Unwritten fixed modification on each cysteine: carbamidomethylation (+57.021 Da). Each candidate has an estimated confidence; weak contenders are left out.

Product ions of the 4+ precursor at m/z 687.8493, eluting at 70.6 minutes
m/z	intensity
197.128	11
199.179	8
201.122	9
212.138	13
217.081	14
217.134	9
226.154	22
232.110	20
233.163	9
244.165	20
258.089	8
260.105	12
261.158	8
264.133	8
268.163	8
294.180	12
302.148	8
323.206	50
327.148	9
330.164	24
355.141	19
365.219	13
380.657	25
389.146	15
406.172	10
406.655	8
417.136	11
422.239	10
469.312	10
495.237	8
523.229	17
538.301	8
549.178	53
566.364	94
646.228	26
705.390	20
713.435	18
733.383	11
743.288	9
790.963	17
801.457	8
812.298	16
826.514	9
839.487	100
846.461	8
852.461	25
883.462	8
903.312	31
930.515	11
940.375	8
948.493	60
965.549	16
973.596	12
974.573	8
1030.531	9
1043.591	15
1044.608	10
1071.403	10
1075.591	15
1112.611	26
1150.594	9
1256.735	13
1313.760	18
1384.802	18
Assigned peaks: 244.165 is y2 +PK; 469.312 is y4 +PK; 566.364 is y5 +P; 713.435 is y6 +F; 826.514 is y7 +L; 1256.735 is y11; 1313.760 is y12 +G; 1384.802 is y13 +A; 790.963 is y15^2 +PV; 839.487 is y16^2 +P; 260.105 is b2 +CV; 389.146 is b3 +E; 549.178 is b4 +C; 646.228 is b5 +P; 743.288 is b6 +P; 903.312 is b7 +C; 1071.403 is b9 +PA; 226.154 is y2-H2O; 232.110 is a2; 197.128 is internal PV; 233.163 is internal FL-CO; 258.089 is internal CP; 261.158 is internal FL; 268.163 is internal PVA; 294.180 is internal PPV; 323.206 is internal PPK; 355.141 is internal CPP; 365.219 is internal APPV; 422.239 is internal PPVAG; 523.229 is internal PPCPA
Likeliest peptide: CVECPPCPAPPVAGPSVFLFPPKPK (99%)
Mods: only the fixed ones
Elemental formula: C127H194N30O32S3
Precursor mass error: +1.6 ppm
Explained intensity: 59%
Protein: Immunoglobulin heavy constant gamma 2 (IGHG2, P01859)
Protein's organism: Homo sapiens
Order taken from the database: C1-V2, P8-A9, P11-V12, P15-F18, P22-K23, P24-K25

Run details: Derived from Homo sapiens. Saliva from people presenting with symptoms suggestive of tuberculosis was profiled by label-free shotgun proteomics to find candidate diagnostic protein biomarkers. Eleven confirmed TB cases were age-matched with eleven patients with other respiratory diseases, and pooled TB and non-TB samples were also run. Sample conditions: material: saliva. Enzymatic digestion was performed using trypsin. MS/MS on Q Exactive, fragmentation by HCD.